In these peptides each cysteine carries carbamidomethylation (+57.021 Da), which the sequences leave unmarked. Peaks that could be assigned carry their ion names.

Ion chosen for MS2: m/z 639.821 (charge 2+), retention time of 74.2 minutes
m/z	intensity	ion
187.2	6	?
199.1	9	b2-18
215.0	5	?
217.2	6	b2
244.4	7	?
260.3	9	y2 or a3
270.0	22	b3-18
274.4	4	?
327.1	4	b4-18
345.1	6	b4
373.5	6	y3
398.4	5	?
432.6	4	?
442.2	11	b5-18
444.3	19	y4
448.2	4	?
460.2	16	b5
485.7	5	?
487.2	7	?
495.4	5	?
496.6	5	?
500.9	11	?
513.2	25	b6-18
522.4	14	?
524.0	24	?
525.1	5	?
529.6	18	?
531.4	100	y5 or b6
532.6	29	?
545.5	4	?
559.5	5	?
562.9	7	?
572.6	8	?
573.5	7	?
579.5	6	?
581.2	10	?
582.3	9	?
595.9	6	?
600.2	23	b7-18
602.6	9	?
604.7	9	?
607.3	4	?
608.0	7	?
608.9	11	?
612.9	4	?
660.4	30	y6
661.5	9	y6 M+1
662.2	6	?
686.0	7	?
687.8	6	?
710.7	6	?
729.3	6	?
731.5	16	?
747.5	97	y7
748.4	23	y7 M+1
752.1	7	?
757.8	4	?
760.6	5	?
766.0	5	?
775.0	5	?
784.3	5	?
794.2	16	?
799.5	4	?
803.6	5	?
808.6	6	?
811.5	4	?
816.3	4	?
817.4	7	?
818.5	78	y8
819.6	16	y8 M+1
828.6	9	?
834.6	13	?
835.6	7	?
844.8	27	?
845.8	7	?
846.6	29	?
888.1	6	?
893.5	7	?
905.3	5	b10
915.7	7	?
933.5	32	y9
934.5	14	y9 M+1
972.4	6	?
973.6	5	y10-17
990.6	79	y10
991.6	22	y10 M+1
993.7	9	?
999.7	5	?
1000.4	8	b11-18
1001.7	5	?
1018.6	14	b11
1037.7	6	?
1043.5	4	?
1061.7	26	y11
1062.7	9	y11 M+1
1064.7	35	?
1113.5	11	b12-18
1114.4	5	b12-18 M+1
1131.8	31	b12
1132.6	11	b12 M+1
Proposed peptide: DTAGDASESALLK picked at isotope +1
Confidence: 90%
Close rivals: ESAFEPSSGLVR - 5%
PTMs: none
Formula: C52H88N14O23
Bonds covered: 10 of 12
Neutral mass: 1277.627 Da (M+1 peak)
Stretches of unproven order: D1-T2, E8-S9

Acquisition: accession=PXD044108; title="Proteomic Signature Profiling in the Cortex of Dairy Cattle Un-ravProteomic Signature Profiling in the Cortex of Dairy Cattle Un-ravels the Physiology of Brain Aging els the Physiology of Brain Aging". Sample source (organism): Bos taurus. Sample details: material: brain cortex; health: healthy; treatment: aged (16-24 years). Digestion of the proteins employed trypsin. These are CID spectra acquired on LTQ Orbitrap. The fragment scans are low resolution (about ±0.5 m/z).